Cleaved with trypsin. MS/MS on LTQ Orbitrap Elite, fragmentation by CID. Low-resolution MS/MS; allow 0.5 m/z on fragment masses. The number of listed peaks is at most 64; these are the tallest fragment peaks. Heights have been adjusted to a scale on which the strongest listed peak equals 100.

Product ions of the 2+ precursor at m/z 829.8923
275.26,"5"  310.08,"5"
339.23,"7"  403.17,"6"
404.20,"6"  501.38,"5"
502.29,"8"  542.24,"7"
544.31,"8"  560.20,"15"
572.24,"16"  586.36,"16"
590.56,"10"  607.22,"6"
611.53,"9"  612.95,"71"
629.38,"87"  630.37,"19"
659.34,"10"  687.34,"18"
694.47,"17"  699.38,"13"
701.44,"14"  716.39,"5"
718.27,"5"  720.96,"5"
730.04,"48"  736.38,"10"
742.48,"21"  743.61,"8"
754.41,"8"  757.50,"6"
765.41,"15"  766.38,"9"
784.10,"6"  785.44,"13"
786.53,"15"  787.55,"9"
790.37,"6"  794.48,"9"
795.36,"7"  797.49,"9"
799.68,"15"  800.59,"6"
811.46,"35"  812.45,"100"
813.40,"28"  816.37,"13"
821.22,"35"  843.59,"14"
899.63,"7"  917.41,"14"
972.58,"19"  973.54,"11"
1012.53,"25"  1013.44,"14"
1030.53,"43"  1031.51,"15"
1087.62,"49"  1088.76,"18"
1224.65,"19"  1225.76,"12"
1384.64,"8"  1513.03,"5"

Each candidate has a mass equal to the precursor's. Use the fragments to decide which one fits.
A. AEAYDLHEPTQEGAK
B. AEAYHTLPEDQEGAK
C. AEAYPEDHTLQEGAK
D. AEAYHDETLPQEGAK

Option D, AEAYHDETLPQEGAK.

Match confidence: confident
Assigned peaks: 275.26 -> y3; 544.31 -> a5 or y10^2+; 572.24 -> b5; 612.95 -> y11^2+; 629.38 -> y6; 630.37 -> y6 13C; 659.34 -> a6; 687.34 -> b6; 694.47 -> y12^2+; 720.96 -> y13-18^2+; 730.04 -> y13^2+; 742.48 -> y7; 743.61 -> y7 13C; 785.44 -> y14-18^2+; 794.48 -> y14^2+; 816.37 -> b7; 821.22 -> precursor-18^2+; 843.59 -> y8; 917.41 -> b8; 972.58 -> y9; 973.54 -> y9 13C; 1012.53 -> b9-18; 1013.44 -> b9-18 13C; 1030.53 -> b9; 1031.51 -> b9 13C; 1087.62 -> y10; 1088.76 -> y10 13C; 1224.65 -> y11; 1225.76 -> y11 13C; 1384.64 -> b12